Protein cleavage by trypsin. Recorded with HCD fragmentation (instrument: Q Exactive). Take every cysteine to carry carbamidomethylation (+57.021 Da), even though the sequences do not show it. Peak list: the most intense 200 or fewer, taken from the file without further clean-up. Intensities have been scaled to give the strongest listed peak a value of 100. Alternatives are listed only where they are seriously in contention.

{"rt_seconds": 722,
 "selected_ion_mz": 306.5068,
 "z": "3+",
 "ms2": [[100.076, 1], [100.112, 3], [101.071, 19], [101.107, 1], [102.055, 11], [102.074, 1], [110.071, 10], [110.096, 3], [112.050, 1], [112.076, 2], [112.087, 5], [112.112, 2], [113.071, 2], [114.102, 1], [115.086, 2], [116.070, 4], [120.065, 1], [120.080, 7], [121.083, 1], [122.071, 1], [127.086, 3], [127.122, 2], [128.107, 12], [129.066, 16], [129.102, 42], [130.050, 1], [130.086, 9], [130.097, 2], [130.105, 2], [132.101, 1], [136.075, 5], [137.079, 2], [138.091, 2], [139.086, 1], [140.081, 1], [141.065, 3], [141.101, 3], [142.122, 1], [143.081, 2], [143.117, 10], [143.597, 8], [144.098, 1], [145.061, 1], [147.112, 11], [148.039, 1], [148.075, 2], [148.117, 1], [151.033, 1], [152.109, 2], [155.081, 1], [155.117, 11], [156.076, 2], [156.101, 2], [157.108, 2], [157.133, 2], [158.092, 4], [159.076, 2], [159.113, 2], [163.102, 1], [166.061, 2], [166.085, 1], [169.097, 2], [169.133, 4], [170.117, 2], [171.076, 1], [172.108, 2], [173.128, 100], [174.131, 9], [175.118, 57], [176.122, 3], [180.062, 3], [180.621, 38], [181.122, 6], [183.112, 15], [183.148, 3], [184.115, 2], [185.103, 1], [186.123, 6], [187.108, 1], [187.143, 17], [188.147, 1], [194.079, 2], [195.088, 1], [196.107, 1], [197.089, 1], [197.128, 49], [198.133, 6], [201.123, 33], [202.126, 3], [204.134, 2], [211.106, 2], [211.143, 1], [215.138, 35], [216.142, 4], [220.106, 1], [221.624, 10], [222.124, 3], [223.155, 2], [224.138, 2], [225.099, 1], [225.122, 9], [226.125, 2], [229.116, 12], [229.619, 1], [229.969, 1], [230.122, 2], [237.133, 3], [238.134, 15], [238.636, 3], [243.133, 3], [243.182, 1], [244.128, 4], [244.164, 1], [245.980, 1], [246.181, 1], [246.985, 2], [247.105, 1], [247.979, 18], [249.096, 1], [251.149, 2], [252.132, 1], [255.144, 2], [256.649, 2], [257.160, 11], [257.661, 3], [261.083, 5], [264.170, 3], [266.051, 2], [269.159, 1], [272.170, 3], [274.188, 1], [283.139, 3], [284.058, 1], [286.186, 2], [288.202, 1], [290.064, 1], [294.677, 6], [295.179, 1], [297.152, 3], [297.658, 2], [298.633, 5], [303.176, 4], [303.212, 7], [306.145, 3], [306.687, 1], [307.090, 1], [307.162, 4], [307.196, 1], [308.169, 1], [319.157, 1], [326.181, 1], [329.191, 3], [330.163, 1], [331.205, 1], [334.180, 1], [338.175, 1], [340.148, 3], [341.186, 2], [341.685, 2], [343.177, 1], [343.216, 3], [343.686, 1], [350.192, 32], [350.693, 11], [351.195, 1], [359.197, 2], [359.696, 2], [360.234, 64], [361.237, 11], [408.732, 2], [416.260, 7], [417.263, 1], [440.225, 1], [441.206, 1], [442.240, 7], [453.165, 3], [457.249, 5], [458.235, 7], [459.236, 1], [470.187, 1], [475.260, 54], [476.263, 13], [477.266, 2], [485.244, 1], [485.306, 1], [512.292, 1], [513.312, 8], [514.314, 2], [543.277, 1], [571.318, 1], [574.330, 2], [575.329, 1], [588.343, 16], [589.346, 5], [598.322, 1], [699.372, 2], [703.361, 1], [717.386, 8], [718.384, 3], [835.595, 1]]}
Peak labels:
175.118  y1 +R
303.212  y2 +K
152.109  y2++
360.234  y3 +G
180.621  y3++
475.260  y4 +D
238.134  y4++
588.343  y5 +I
294.677  y5++
717.386  y6 +E
359.197  y6++
408.732  y7++ +V
201.123  b2 +TV
330.163  b3 +E
157.108  y1-H2O
158.092  y1-NH3
286.186  y2-NH3
143.597  y2-NH3++
172.108  y3-NH3++
457.249  y4-H2O
458.235  y4-NH3
571.318  y5-NH3
699.372  y6-H2O
350.192  y6-H2O++
183.112  b2-H2O
173.128  a2
186.123  GK internal
211.106  VE-H2O internal
215.138  EI-CO internal
225.122  EI-H2O internal
229.116  VE internal
243.133  EI internal
101.107  imm. K
102.055  imm. E
112.087  imm. R-NH3
144.098  y2-NH3++ isotope
174.131  a2 isotope
176.122  y1 isotope
181.122  y3++ isotope
184.115  b2-H2O isotope
202.126  b2 isotope
216.142  EI-CO internal isotope
226.125  EI-H2O internal isotope
238.636  y4++ isotope
295.179  y5++ isotope
350.693  y6-H2O++ isotope
351.195  y6-H2O++ 2nd isotope
359.696  y6++ isotope
361.237  y3 isotope
459.236  y4-NH3 isotope
476.263  y4 isotope
477.266  y4 2nd isotope
589.346  y5 isotope
718.384  y6 isotope
Best hit: TVEIDGKR
ID confidence: 0.99
Mass error: +0.8 ppm; Explained intensity: 56%; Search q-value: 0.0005; Observed mass: 916.499 Da